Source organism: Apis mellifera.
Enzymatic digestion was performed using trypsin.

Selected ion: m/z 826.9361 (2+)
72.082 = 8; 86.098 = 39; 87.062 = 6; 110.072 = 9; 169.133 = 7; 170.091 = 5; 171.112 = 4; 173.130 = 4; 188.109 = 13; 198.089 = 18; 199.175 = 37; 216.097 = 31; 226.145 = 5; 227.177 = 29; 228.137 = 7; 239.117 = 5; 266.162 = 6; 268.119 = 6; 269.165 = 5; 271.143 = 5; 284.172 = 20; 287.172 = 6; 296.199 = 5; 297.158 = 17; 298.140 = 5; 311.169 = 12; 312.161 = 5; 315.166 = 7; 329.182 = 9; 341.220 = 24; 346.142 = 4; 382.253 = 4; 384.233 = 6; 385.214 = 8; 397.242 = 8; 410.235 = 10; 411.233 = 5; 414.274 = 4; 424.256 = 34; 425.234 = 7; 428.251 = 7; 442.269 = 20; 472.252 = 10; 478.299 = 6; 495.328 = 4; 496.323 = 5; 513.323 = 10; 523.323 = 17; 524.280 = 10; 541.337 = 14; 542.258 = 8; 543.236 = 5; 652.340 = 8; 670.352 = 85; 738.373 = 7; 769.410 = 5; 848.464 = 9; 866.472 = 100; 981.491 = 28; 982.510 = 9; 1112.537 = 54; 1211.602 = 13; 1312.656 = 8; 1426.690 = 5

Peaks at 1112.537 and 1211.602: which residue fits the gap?
With a residue mass of 99.068, valine (V) matches the gap of 99.065.

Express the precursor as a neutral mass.
Mass (neutral) 1651.858 Da, computed as (m/z − 1.00728) × 2.

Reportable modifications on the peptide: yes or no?
No reportable modification.

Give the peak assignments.
866.472 is y8 | 670.352 is y6 | 1112.537 is y10 | 86.098 is L/I immonium | 199.175 is a2 | 424.256 is b4-H2O | 216.097 is NT internal | 227.177 is b2 | 981.491 is y9 | 341.220 is b3 | 284.172 is y2 | 442.269 is b4 | 198.089 is NT-H2O internal | 523.323 is b5-H2O | 297.158 is NTV-H2O internal | 541.337 is b5 | 1211.602 is y11 | 311.169 is LNT-H2O internal | 472.252 is y4 | 110.072 is H immonium | 982.510 is y9 13C | 848.464 is y8-H2O | 329.182 is LNT internal | 1312.656 is y12 | 652.340 is y6-H2O | 385.214 is y3 | 72.082 is V immonium | 315.166 is NTV internal | 425.234 is b4-NH3 | 428.251 is LNTV internal | 228.137 is LN internal | 266.162 is y2-H2O | 312.161 is DPV internal | 239.117 is TH internal | 769.410 is y7 | 1426.690 is y13 | 346.142 is VMD internal | 414.274 is a4

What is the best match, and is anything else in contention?
LLNTVMDPVPTSTHK
Certainty: almost certain, 99%

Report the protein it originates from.
L-lactate dehydrogenase (LOC411188, A0A7M7TFA8), residues 11 to 25.

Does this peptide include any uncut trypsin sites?
Missed sites: 0.